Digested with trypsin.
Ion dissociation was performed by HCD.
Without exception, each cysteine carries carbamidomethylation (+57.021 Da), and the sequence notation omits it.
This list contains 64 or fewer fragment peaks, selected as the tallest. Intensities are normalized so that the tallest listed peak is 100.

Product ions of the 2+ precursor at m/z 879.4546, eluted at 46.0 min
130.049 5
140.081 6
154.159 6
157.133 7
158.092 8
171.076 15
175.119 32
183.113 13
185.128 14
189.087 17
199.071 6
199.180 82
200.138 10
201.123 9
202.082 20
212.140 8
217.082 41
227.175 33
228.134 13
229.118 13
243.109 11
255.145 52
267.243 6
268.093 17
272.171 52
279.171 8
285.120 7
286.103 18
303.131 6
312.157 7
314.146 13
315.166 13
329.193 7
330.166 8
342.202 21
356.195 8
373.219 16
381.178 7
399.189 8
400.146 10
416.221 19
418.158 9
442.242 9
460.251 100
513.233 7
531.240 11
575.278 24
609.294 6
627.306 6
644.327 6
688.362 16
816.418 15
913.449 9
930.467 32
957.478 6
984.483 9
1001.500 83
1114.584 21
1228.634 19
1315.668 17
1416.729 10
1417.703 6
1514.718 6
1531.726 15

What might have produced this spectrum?
LLDTSNIANQLDSTPR (prob. 0.99)

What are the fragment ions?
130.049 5 none
140.081 6 none
154.159 6 none
157.133 7 internal IA-CO
158.092 8 y1-NH3
171.076 15 internal TS-H2O
175.119 32 y1
183.113 13 none
185.128 14 internal IA
189.087 17 internal TS
199.071 6 internal DT-H2O
199.180 82 a2
200.138 10 internal NI-CO
201.123 9 internal LD-CO
202.082 20 internal SN
212.140 8 none
217.082 41 internal DT
227.175 33 b2
228.134 13 internal NI
229.118 13 internal LD
243.109 11 internal NQ
255.145 52 y2-NH3
267.243 6 none
268.093 17 none
272.171 52 y2
279.171 8 none
285.120 7 internal TSN-H2O
286.103 18 none
303.131 6 internal TSN
312.157 7 internal LDT-H2O
314.146 13 internal ANQ
315.166 13 internal SNI
329.193 7 none
330.166 8 internal LDT
342.202 21 b3
356.195 8 y3-NH3
373.219 16 y3
381.178 7 none
399.189 8 none
400.146 10 none
416.221 19 none
418.158 9 internal DTSN
442.242 9 y4-H2O
460.251 100 y4
513.233 7 none
531.240 11 none
575.278 24 y5
609.294 6 none
627.306 6 none
644.327 6 b6
688.362 16 y6
816.418 15 y7
913.449 9 none
930.467 32 y8
957.478 6 none
984.483 9 y9-NH3
1001.500 83 y9
1114.584 21 y10
1228.634 19 y11
1315.668 17 y12
1416.729 10 none
1417.703 6 none
1514.718 6 y14-NH3
1531.726 15 y14

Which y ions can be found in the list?
y1, y2, y3, y4, y5, y6, y7, y8, y9, y10, y11, y12 and y14.

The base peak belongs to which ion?
The peak at m/z 460.251 is the ion y4, which here means the last 4 residues (STPR), charge 1+.

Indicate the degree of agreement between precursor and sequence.
The theoretical m/z is 879.4550, which gives an error of -0.5 ppm.